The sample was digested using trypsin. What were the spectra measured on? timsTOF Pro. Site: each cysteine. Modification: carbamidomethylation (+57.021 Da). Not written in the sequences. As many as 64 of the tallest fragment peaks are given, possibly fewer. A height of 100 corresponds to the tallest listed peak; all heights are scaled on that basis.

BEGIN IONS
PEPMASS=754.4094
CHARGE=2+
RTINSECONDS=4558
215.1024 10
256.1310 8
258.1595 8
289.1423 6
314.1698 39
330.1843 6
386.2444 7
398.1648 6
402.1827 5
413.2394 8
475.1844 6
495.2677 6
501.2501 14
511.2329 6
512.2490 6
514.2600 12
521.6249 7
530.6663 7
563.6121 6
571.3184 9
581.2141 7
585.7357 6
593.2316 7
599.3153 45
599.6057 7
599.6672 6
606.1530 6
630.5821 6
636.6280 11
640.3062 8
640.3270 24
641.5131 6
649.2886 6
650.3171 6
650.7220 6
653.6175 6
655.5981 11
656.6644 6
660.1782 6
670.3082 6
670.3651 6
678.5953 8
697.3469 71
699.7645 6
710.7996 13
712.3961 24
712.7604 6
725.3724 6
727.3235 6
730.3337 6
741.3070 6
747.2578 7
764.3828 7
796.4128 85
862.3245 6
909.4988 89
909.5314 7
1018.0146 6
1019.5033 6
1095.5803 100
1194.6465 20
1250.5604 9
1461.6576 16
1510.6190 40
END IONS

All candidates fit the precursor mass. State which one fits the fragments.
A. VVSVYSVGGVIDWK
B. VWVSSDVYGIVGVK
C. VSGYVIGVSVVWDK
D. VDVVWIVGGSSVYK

Final answer: D, VDVVWIVGGSSVYK. Matched b and y ions stand at 0 for A, 0 for B, 0 for C and 11 for D.

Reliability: 99%
Labelled peaks: b2+ at 215.1024, b3+ at 314.1698, b4+ at 413.2394, a5+ at 571.3184, b5+ at 599.3153, y6+ at 640.3270, y7+ at 697.3469, b6+ at 712.3961, y8+ at 796.4128, y9+ at 909.4988, y10+ at 1095.5803, y11+ at 1194.6465